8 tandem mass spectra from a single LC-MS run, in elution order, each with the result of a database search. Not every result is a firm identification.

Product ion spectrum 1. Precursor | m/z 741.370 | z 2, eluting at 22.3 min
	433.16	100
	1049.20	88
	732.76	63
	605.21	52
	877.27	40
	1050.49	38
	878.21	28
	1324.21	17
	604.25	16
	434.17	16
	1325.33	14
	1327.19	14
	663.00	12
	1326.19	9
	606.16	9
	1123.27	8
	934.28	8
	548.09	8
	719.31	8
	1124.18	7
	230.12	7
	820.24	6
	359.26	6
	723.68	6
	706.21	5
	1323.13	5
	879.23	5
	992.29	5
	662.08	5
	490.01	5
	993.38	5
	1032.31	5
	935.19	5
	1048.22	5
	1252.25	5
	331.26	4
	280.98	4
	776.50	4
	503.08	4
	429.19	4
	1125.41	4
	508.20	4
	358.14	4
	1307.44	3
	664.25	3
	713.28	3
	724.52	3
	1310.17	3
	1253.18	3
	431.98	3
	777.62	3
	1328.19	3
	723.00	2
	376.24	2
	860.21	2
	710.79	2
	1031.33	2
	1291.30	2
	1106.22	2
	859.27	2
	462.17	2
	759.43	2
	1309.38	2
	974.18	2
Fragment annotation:
376.24 y1 +K[TMT6plex]
433.16 y2 +G
548.09 y3 +D
877.27 y6 +TNN
992.29 y7 +D
1123.27 y8 +M
490.01 b2 +[TMT6plex]-Q[Deamidated]M
605.21 b3 +D
706.21 b4 +T
820.24 b5 +N
934.28 b6 +N
1049.20 b7 +D
358.14 y1-H2O
859.27 y6-H2O
860.21 y6-NH3
1031.33 b7-H2O
1032.31 b7-NH3
462.17 a2
434.17 y2 13C
606.16 b3 13C
878.21 y6 13C
935.19 b6 13C
1124.18 y8 13C
Match: [TMT6plex]-Q[Deamidated]MDTNNDGK[TMT6plex]
Posterior probability: 0.99
Mods: a TMT 6/10/11-plex tag on the N-terminus, deamidation on Q1 and a TMT 6/10/11-plex tag on K9
Backbone bonds with an ion: 8 of 8

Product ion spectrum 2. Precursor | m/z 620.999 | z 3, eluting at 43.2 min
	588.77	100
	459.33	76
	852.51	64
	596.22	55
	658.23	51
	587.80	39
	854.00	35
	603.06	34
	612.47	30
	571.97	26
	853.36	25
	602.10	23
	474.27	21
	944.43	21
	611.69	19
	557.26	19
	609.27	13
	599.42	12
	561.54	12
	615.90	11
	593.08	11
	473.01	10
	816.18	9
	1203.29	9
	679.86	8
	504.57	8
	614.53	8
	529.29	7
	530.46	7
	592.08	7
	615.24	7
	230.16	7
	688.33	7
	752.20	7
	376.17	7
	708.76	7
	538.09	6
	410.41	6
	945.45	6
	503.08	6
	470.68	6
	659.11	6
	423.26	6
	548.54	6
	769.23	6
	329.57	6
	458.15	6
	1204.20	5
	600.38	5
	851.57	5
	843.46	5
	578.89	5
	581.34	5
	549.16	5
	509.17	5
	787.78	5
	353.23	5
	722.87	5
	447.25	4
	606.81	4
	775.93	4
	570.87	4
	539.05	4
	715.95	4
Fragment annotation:
376.17 y1 +K[TMT6plex]
447.25 y2 +A
561.54 y4 +GG
658.23 y5 +P
329.57 y5++
944.43 y8 +ASQ
473.01 y8++
578.89 y10++ +PN[Deamidated]
787.78 y13++ +MMR
549.16 b3 +[TMT6plex]-GMM
353.23 b4++ +R
459.33 b6++ +PN[Deamidated]
538.09 b8++ +AS
1203.29 b9 +Q
602.10 b9++
688.33 b4-NH3
593.08 b9-H2O++
659.11 y5 13C
945.45 y8 13C
1204.20 b9 13C
Match: [TMT6plex]-GMMRPN[Deamidated]ASQPGGAK[TMT6plex]
Posterior probability: 0.98
Mods: a TMT 6/10/11-plex tag on the N-terminus, deamidation on N6 and a TMT 6/10/11-plex tag on K14
Backbone bonds with an ion: 9 of 13

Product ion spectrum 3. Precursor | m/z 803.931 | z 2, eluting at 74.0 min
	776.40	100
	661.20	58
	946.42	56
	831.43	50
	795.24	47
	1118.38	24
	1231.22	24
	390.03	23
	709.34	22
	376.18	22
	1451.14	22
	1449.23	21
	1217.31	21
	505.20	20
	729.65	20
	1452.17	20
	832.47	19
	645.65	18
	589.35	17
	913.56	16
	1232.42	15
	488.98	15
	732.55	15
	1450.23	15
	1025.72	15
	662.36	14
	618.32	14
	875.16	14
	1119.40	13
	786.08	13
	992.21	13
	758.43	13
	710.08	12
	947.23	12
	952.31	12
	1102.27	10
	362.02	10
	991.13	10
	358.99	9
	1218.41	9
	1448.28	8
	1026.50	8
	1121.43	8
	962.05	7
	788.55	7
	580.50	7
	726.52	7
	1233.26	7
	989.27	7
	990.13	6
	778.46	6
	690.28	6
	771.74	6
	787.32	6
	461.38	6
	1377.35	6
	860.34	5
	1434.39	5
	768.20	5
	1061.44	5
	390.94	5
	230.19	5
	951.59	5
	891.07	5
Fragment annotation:
376.18 y1 +K[TMT6plex]
505.20 y2 +E
618.32 y3 +I
732.55 y4 +N
831.43 y5 +V
946.42 y6 +D
1061.44 y7 +D
1118.38 y8 +G
1217.31 y9 +V
390.03 b1 +[TMT6plex]-C[Carbamidomethyl]
488.98 b2 +V
661.20 b4 +GD
776.40 b5 +D
875.16 b6 +V
989.27 b7 +N
1102.27 b8 +I
362.02 a1
461.38 a2
795.24 p-H2O++
390.94 b1 13C
662.36 b4 13C
832.47 y5 13C
947.23 y6 13C
1119.40 y8 13C
1218.41 y9 13C
Match: [TMT6plex]-C[Carbamidomethyl]VGDDVNIEK[TMT6plex]
Posterior probability: 0.99
Mods: a TMT 6/10/11-plex tag on the N-terminus, carbamidomethylation on C1 and a TMT 6/10/11-plex tag on K10
Backbone bonds with an ion: 9 of 9

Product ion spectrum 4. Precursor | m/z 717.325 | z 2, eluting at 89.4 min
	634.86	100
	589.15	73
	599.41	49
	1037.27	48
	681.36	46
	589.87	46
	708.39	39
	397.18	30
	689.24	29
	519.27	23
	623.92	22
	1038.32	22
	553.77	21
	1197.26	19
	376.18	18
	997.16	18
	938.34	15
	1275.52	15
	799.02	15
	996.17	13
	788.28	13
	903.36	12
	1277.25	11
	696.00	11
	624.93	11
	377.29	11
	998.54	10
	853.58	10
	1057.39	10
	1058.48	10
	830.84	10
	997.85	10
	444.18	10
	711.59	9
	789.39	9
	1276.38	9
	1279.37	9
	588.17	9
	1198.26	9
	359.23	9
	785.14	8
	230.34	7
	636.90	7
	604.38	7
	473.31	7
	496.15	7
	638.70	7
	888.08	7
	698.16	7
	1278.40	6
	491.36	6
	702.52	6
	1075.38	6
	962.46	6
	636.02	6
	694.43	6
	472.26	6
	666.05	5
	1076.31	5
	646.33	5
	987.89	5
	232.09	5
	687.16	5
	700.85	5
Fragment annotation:
496.15 y4
785.14 y6 +C[Carbamidomethyl]E
938.34 b6
1037.27 b7 +V
1197.26 b8 +C[Carbamidomethyl]
397.18 y3 or b2-H2O
708.39 p-H2O++
1038.32 b7 13C
1198.26 b8 13C
Match: [TMT6plex]-QGYAC[Carbamidomethyl]EVC[Carbamidomethyl]AF
Posterior probability: 0.85
Mods: a TMT 6/10/11-plex tag on the N-terminus, carbamidomethylation on C5 and carbamidomethylation on C8
Backbone bonds with an ion: 4 of 9
Protein match: Serine/threonine-protein kinase MRCK beta (Cdc42bpb, Q7TT50)
Protein positions: 1053-1062
Organism: Mus musculus

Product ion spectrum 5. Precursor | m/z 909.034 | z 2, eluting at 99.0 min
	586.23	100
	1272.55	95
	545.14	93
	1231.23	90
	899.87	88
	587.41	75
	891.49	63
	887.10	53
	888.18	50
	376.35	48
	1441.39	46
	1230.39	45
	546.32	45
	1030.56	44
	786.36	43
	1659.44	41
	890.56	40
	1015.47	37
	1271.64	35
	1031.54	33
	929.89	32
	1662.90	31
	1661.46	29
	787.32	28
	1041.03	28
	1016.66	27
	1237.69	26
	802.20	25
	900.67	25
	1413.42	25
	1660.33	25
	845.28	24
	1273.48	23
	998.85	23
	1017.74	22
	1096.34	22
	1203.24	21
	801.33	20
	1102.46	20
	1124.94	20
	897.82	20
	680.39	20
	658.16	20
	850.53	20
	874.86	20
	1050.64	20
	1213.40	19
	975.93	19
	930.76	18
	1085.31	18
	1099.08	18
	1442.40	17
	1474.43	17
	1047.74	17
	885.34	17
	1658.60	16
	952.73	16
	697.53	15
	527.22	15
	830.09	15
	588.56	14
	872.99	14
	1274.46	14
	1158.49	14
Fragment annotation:
376.35 y1 +K[TMT6plex]
586.23 y3 +PL
801.33 y5 +SQ
1030.56 y7 +TQ
1158.49 y8 +Q
1271.64 y9 +L
545.14 b3 +[TMT6plex]-ISD
658.16 b4 +L
786.36 b5 +Q
1015.47 b7 +TQ
1102.46 b8 +S
1230.39 b9 +Q
527.22 b3-H2O
1213.40 b9-NH3
899.87 p-H2O++
546.32 b3 13C
787.32 b5 13C
1016.66 b7 13C
1031.54 y7 13C
Match: [TMT6plex]-ISDLQTQSQPLK[TMT6plex] at M+1
Posterior probability: 0.50
Next best: [TMT6plex]-LSDLQTQSQPLK[TMT6plex] at M+1, probability 0.50
Leucine and isoleucine cannot be told apart here.

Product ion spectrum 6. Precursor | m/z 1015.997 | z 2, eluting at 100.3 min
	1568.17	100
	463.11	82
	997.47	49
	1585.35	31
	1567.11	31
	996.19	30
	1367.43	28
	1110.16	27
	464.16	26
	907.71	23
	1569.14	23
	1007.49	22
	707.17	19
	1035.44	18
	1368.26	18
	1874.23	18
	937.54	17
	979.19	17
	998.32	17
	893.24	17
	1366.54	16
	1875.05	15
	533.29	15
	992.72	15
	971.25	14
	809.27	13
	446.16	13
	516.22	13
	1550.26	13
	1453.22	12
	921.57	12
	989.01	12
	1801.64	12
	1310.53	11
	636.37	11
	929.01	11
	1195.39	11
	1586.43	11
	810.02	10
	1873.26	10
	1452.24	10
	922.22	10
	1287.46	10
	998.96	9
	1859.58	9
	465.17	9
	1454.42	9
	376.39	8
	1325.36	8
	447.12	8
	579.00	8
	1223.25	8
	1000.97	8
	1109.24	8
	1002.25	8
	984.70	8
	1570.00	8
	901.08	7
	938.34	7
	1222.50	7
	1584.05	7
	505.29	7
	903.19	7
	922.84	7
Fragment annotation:
463.11 y2 +SK[TMT6plex]
707.17 y4 +ED
996.19 y6 +C[Carbamidomethyl]E
1109.24 y7 +L
1222.50 y8 +L
1366.54 y10 +GS
446.16 b2 +[TMT6plex]-SE
533.29 b3 +S
979.19 y6-NH3
903.19 b7-H2O
505.29 a3
464.16 y2 13C
Match: [TMT6plex]-SESMGSLLC[Carbamidomethyl]EEDSK[TMT6plex] at M+1
Posterior probability: 0.99
Mods: a TMT 6/10/11-plex tag on the N-terminus, carbamidomethylation on C9 and a TMT 6/10/11-plex tag on K14
Backbone bonds with an ion: 8 of 13

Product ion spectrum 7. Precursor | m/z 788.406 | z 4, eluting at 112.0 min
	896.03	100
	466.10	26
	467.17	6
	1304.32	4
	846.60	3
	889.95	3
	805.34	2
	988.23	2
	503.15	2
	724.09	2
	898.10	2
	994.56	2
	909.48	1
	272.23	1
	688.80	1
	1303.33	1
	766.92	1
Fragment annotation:
272.23 y2 +PR
466.10 y4 +PP
503.15 b8++
846.60 b14++
988.23 b17++ +GPE
896.03 b24+++
889.95 b24-H2O+++
467.17 y4 13C
Match: [TMT6plex]-VAAINVAHLEEADEGPEPARN[Deamidated]GVDPPPR
Posterior probability: 0.65

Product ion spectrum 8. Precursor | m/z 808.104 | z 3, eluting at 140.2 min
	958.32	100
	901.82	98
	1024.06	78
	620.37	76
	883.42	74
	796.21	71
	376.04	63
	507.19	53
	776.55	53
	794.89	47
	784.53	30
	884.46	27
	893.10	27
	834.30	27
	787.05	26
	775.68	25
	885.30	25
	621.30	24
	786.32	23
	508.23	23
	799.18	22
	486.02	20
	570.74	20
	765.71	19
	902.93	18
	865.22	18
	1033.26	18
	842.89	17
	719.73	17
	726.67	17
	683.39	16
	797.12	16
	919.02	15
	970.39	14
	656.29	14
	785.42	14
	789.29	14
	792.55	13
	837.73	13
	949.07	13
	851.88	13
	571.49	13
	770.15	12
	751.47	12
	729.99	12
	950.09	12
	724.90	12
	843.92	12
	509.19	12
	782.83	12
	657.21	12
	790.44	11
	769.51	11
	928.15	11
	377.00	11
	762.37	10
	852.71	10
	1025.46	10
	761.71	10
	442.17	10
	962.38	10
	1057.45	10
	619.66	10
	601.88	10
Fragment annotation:
376.04 y1 +K[TMT6plex]
507.19 y2 +M
620.37 y3 +L
834.30 y5 +DV
962.38 y6 +Q
656.29 b4
970.39 b7 +QVS
1057.45 b8 +S
794.89 b12++
851.88 b13++ +D
901.82 b14++ +V
958.32 b15++ +L
883.42 b6 or y13++
377.00 y1 13C
508.23 y2 13C
621.30 y3 13C
Match: [TMT6plex]-IEALQVSSC[Carbamidomethyl]QNQDVLMK[TMT6plex] at M+1
Posterior probability: 0.80
Next best: [TMT6plex]-IEALQVSSC[Carbamidomethyl]QN[Deamidated]QDVLMK[TMT6plex], probability 0.15; [TMT6plex]-IEALQVSSC[Carbamidomethyl]Q[Deamidated]NQDVLMK[TMT6plex], probability 0.05
Deamidation and a 13C precursor both add about 1 Da.
Protein match: Sacsin (Sacs, Q9JLC8)
Protein positions: 1112-1128
Organism: Mus musculus

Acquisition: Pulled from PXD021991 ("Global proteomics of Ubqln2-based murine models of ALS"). The study covers Homo sapiens and Mus musculus. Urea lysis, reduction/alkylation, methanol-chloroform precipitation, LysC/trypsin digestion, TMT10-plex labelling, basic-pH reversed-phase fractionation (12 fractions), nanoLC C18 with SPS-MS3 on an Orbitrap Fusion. The digesting enzyme was trypsin. The technique used to fragment the peptides was CID. Fragment tolerance: 0.5 m/z.